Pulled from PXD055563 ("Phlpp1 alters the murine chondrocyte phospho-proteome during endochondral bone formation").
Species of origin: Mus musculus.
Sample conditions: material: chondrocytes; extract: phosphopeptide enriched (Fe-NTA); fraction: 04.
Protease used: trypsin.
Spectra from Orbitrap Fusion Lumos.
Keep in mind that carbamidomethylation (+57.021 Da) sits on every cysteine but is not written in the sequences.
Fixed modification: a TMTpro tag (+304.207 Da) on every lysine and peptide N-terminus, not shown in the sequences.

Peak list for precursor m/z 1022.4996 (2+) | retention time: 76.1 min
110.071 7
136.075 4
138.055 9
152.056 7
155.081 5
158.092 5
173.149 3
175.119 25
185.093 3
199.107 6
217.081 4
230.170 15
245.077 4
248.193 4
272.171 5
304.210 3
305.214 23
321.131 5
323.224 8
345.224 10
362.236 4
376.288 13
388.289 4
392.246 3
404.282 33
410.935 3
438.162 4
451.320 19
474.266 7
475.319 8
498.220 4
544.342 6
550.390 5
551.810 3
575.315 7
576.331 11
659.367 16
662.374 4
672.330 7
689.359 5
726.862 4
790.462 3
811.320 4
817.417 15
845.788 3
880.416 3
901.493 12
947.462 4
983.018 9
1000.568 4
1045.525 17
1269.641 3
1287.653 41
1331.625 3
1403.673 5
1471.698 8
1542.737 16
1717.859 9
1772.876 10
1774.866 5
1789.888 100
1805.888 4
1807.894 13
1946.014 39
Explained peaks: 175.119 y1, 345.224 y3, 474.266 y4, 575.315 y5, 689.359 y6, 817.417 y7, 1045.525 y9, 1287.653 y11, 404.282 b1, 475.319 b2, 158.092 y1-NH3, 672.330 y6-NH3, 1269.641 y11-H2O, 1471.698 y13-H3PO4, 1542.737 y14-H3PO4, 544.342 b3-H3PO4, 659.367 b4-H3PO4, 901.493 b6-H3PO4, 1000.568 b7-H3PO4, 376.288 a1, 305.214 intact tag
Sequence: VAS[Phospho]DLEVEQNTEAVR
Match confidence: 0.99
Modifications: phosphorylation on S3; Formula: C76[13C]7H140N21[15N]2O34P; Precursor mass error: +0.0 ppm; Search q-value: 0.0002; Protein match: Anillin (Anln, Q8K298); Species: Mus musculus; Neutral mass: 2042.985 Da